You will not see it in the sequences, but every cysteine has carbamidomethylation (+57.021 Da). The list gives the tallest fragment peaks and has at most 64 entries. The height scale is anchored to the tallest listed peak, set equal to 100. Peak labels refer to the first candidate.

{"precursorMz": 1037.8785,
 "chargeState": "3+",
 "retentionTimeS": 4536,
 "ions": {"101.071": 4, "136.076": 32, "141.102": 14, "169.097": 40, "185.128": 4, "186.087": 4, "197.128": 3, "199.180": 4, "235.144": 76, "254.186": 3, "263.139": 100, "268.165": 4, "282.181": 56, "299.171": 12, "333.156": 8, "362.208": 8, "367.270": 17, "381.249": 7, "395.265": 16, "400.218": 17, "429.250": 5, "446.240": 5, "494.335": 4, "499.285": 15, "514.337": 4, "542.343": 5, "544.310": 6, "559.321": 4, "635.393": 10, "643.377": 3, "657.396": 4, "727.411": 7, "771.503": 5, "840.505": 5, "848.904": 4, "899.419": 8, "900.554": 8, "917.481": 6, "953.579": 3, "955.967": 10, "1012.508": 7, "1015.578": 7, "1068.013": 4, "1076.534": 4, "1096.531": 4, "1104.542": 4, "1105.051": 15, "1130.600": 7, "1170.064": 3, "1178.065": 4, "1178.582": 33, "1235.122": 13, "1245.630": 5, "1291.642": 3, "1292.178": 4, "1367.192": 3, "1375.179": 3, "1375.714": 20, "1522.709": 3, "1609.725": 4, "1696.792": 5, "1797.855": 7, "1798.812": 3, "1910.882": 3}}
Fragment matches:
m/z 185.128: y1
m/z 299.171: y3
m/z 400.218: y4
m/z 499.285: y5
m/z 635.393: y6
m/z 771.503: y7
m/z 900.554: y8
m/z 1015.578: y9
m/z 1130.600: y10
m/z 1245.630: y11
m/z 1696.792: y15
m/z 848.904: y15 2+
m/z 1797.855: y16
m/z 899.419: y16 2+
m/z 955.967: y17 2+
m/z 1012.508: y18 2+
m/z 1076.534: y19 2+
m/z 1105.051: y20 2+
m/z 1178.582: y21 2+
m/z 1235.122: y22 2+
m/z 1375.714: y25 2+
m/z 917.481: y25 3+
m/z 263.139: b2
m/z 362.208: b3
m/z 643.377: b6
m/z 1068.013: y19-NH3 2+
m/z 1096.531: y20-NH3 2+
m/z 1170.064: y21-NH3 2+
m/z 1367.192: y25-NH3 2+
m/z 235.144: a2
m/z 141.102: int. PA-CO
m/z 169.097: int. PA
m/z 186.087: int. GQ
m/z 197.128: int. VP
m/z 268.165: int. VPA
m/z 282.181: int. PAL
m/z 333.156: int. FGQ
m/z 381.249: int. VPAL
m/z 395.265: int. PALI
m/z 446.240: int. IFGQ
m/z 101.071: imm(Q)
m/z 136.076: imm(Y)
Interpretation: VYVPALIFGQLLTSSNYDDDEK[Label:13C(6)15N(2)]K[Label:13C(6)15N(2)]VTGGR[Label:13C(6)15N(4)]
Conf.: 99%
Share of listed intensity explained: 85%
From protein: DNA topoisomerase 2-beta (TOP2B, Q02880)
Protein positions: 156-183
Species: Homo sapiens
Precursor neutral mass: 3110.614 Da
Stretches of unproven order: V1-Y2, P4-L6, S14-Y17

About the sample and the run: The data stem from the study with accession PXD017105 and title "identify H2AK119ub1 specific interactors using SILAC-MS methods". The sample analysed here came from Homo sapiens. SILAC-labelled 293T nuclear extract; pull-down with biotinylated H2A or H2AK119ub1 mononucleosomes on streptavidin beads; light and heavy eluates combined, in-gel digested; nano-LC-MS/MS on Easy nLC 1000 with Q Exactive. Conditions of this sample: strain: HEK293T; material: nuclear extract pull-down; extract: mononucleosome pull-down, in-gel digest; bait: H2AK119ub1 mononucleosome and unmodified H2A mononucleosome mixed. Proteolysis was carried out with trypsin. The instrument in this experiment was Q Exactive; ions were fragmented by HCD.